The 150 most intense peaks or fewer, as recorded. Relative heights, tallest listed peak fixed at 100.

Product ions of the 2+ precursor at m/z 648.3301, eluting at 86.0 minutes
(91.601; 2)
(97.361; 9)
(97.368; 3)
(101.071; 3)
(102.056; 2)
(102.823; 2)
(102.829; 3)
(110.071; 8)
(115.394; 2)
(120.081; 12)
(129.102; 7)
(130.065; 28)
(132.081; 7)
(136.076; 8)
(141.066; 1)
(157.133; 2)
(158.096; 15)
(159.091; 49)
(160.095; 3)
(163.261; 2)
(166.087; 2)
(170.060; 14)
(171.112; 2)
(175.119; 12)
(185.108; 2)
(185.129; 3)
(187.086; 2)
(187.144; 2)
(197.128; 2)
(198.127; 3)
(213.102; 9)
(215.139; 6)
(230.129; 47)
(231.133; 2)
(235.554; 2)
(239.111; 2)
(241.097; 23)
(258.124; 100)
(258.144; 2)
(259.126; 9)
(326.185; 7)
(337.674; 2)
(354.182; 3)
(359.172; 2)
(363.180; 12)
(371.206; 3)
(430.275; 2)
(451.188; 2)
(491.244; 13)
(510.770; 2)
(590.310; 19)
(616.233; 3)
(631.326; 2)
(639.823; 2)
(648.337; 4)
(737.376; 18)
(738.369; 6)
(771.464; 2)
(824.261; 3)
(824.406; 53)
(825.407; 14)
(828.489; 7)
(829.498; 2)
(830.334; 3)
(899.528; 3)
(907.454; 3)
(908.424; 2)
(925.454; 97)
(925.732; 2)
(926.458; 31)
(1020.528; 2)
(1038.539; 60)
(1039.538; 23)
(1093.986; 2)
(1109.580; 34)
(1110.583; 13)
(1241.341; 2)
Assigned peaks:
y1 175.119
y3 363.180
y4 491.244
y5 590.310
y6 737.376
y7 824.406
y8 925.454
y9 1038.539
y10 1109.580
b2 258.124
b3 371.206
y8-H2O 907.454
y8-NH3 908.424
y9-H2O 1020.528
y9-H2O(2+) 510.770
a2 230.129
precursor-NH3(2+) 639.823
AI-CO internal 157.133
AI internal 185.129
IT-CO internal 187.144
IT-H2O internal 197.128
IT internal 215.139
immonium Q 101.071
immonium F 120.081
immonium W 159.091
immonium W+i 160.095
a2+i 231.133
b2+i 259.126
y7+i 825.407
y8+i 926.458
y9+i 1039.538
y10+i 1110.583
Best match: WAITSFVQGMR - near certain
Mods: none; Monoisotopic mass: 1294.6492 Da; Precursor error: -2.8 ppm; Bond coverage: 9 of 10; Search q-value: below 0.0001; Protein: Short-chain dehydrogenase/reductase SDR (Pden_2157, A1B405); Protein positions: 158-168; Stretches of unproven order: G9-M10

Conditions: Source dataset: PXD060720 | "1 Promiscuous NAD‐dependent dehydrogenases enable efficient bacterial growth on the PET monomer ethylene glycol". Sample source (organism): Paracoccus denitrificans SD1. Conditions of this sample: material: cells. Digested with trypsin. Data were collected with HCD fragmentation on Orbitrap Exploris 480.